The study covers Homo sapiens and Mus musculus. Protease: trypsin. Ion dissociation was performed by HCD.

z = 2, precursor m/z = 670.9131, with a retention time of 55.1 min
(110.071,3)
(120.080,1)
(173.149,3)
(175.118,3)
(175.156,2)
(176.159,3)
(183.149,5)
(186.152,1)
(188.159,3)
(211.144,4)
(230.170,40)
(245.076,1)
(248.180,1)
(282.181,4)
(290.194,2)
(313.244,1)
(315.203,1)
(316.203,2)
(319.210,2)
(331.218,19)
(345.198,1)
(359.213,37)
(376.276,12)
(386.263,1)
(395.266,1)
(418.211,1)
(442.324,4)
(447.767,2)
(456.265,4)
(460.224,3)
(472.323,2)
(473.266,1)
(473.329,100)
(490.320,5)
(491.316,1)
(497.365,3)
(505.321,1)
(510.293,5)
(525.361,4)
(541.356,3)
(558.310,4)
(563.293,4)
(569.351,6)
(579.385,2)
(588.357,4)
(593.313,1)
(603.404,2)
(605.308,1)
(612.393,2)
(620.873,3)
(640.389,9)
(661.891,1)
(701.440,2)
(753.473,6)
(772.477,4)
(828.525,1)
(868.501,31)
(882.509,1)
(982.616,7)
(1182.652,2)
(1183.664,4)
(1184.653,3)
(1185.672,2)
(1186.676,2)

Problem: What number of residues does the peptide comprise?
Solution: The peptide is 8 residues long.

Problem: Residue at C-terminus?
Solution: K (lysine).

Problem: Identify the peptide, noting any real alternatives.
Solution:
* [+229.1629]-EPIALDPK[+229.1629] (0.99)

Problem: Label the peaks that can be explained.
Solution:
m/z 473.329: y2
m/z 230.170: intact tag
m/z 359.213: b1
m/z 868.501: b6
m/z 331.218: a1
m/z 376.276: y1
m/z 640.389: b4
m/z 982.616: y7
m/z 753.473: b5
m/z 569.351: b3
m/z 183.149: internal PI-28
m/z 510.293: internal PIALD
m/z 772.477: y5
m/z 588.357: y3
m/z 456.265: b2
m/z 282.181: internal PIA
m/z 211.144: internal PI
m/z 541.356: a3
m/z 701.440: y4
m/z 612.393: a4
m/z 395.266: internal PIAL

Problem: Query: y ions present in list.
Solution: y1, y2, y3, y4, y5 and y7.

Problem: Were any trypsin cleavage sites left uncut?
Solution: No site was missed.